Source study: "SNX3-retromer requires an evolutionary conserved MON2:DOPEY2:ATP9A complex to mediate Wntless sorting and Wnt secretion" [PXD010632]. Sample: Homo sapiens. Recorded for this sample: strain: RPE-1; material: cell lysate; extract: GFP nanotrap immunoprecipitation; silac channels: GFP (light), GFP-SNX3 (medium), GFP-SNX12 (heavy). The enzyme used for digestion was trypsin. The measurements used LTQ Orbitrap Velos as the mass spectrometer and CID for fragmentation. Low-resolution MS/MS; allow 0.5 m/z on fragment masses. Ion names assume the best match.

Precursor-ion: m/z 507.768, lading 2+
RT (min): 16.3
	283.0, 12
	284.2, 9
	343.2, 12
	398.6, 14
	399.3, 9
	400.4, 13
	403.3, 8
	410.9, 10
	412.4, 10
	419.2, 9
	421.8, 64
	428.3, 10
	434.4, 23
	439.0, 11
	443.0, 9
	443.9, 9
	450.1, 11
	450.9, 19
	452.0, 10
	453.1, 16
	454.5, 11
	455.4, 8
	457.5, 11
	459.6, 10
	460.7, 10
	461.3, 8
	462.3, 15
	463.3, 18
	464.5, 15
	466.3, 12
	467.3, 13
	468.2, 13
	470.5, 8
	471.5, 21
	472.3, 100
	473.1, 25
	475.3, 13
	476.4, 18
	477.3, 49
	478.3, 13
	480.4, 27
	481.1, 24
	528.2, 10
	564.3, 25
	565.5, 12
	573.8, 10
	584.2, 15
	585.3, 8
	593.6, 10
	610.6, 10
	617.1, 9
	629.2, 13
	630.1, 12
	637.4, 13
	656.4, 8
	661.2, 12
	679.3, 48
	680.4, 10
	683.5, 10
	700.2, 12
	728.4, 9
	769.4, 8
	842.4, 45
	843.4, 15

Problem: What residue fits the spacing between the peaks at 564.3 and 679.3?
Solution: The distance between the peaks is 115.0, which fits the residue mass of aspartate (D), 115.0.

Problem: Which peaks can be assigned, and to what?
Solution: 428.3 -> y3 +LC(cam)K(+8) | 564.3 -> y4 +K(+8) | 679.3 -> y5 +D | 842.4 -> y6 +Y | 421.8 -> y6++ | 472.3 -> y7++ +T | 565.5 -> y4 isotope | 680.4 -> y5 isotope

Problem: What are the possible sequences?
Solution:
  ATYDK(+8)LC(cam)K(+8) (prob. 0.99)

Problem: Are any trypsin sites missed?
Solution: No site was missed.

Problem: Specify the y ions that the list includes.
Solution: y3, y4, y5, y6 and y7.

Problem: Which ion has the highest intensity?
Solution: m/z 472.3 is due to y7++, that is, the last 7 residues (TYDKLCK), charge 2+.